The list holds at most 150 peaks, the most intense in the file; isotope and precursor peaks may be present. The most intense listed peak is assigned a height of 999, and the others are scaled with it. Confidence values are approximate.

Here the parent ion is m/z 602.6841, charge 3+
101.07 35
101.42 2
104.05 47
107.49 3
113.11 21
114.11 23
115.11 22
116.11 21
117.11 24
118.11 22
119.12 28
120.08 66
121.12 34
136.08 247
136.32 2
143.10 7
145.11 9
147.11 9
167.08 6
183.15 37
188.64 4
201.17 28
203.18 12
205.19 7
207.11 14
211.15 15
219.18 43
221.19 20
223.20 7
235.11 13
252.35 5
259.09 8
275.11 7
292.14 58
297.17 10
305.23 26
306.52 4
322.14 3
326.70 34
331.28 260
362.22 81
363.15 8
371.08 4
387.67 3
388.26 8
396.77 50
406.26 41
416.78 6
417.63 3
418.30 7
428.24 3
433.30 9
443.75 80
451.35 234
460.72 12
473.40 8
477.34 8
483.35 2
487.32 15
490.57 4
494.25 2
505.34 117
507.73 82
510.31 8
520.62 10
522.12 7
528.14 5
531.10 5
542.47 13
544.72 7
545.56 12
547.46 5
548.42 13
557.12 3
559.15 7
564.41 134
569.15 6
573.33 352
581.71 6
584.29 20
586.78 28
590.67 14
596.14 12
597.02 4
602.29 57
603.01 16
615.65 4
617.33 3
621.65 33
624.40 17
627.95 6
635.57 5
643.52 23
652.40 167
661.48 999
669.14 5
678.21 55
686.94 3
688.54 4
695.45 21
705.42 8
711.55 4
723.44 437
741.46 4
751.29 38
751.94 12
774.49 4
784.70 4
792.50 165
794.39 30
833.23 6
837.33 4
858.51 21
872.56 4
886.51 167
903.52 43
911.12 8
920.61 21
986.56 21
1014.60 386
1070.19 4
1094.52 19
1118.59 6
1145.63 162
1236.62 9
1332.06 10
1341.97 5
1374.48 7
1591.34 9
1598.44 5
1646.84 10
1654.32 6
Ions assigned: y1 +K[iTRAQ8plex] = 451.35; y2 +L = 564.41; y3 +P = 661.48; y3²⁺ = 331.28; y4 +M = 792.50; y4²⁺ = 396.77; y5 +Q = 920.61; b1 +[iTRAQ8plex]-T = 406.26; b2 +V = 505.34; b3 +F = 652.40; b3²⁺ = 326.70; b4 +A = 723.44; b4²⁺ = 362.22; b5 +Y = 886.51; b5²⁺ = 443.75; b6 +Q = 1014.60; b6²⁺ = 507.73; b7 +M = 1145.63; b7²⁺ = 573.33; y3-H2O = 643.52; y5-NH3 = 903.52; a4 = 695.45; imm. M = 104.05; imm. Y = 136.08
Call: [iTRAQ8plex]-TVFAYQMPLK[iTRAQ8plex]
Chance of being right: 0.99
Other contenders: none
Formula: C71[13C]14H136N18[15N]2O20S
Precursor error: -3.7 ppm
Share of listed intensity explained: 76%
Backbone bonds with an ion: 9 of 9
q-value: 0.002
Neutral mass: 1805.030 Da
Residues whose order the peaks leave open: none

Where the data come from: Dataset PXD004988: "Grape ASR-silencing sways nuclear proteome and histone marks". The sample was sourced from Vitis vinifera. Recorded for this sample: strain: 41B embryogenic cell line; material: nuclei of embryogenic suspension cells; medium: half-strength MS medium with glycerol, maltose and naphthoxyacetic acid; extract: NaCl fraction (nucleosolic proteins); itraq mix: wild type (4 channels) and VvMSA-RNAi (4 channels). Protease used: trypsin. Acquisition instrument: LTQ Orbitrap Velos. MS2 resolution: low (0.5 m/z tolerance).